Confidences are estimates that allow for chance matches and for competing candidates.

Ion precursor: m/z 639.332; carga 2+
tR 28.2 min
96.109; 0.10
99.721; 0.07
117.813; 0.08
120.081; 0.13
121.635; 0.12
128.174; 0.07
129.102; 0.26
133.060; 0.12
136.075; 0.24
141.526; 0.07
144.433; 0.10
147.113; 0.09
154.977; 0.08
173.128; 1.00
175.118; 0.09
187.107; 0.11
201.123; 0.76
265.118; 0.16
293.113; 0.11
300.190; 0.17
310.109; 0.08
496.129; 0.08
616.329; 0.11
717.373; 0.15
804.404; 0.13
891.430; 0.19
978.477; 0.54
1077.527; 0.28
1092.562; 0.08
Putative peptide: SIVSSSTGPSDLK, secure
Elemental formula: C53H92N14O22
Explained intensity: 68%
Bond coverage: 7 of 12
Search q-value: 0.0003
Stretches of unproven order: S1-I2, G8-L12
Ion assignments:
129.102: y1-H2O+
147.113: y1+
173.128: a2+
187.107: int. VS
201.123: b2+
300.190: b3+
616.329: y6+
717.373: y7+
804.404: y8+
891.430: y9+
978.477: y10+
1077.527: y11+

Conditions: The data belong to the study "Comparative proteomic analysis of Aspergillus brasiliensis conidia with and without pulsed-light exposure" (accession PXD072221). Derived from Aspergillus brasiliensis CBS 101740. Digestion was done with trypsin. Instrument of acquisition: Q Exactive HF.